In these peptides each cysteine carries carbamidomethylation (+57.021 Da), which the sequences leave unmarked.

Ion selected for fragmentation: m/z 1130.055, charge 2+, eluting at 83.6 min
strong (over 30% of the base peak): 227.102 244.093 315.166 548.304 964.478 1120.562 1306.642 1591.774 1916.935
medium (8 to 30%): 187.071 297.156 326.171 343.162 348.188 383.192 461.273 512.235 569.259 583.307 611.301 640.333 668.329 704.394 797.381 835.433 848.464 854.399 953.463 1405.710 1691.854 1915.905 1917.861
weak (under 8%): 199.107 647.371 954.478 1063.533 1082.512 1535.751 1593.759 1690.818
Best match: GEGVPEVGEVWGVEMGVSLGSGK 99%
Molecular formula: C98H155N25O34S
Backbone bonds with an ion: 16 of 22
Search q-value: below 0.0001
Observed mass: 2258.095 Da
Peak labels:
  187.071 b2
  199.107 int PE-CO
  227.102 int PE
  244.093 b3
  315.166 a4
  326.171 int VPE
  343.162 b4
  348.188 y4
  383.192 int EGVP
  461.273 y5
  512.235 int PEVGE
  548.304 y6
  569.259 b6
  611.301 int PEVGEV
  640.333 a7
  647.371 y7
  668.329 b7
  704.394 y8
  835.433 y9
  854.399 b9
  953.463 b10
  964.478 y10
  1063.533 y11
  1120.562 y12
  1306.642 y13
  1405.710 y14
  1591.774 y16
  1916.935 y19

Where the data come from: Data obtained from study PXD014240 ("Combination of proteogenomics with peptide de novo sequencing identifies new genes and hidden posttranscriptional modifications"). The sample was taken from Sordaria macrospora. Proteolytic enzyme: trypsin.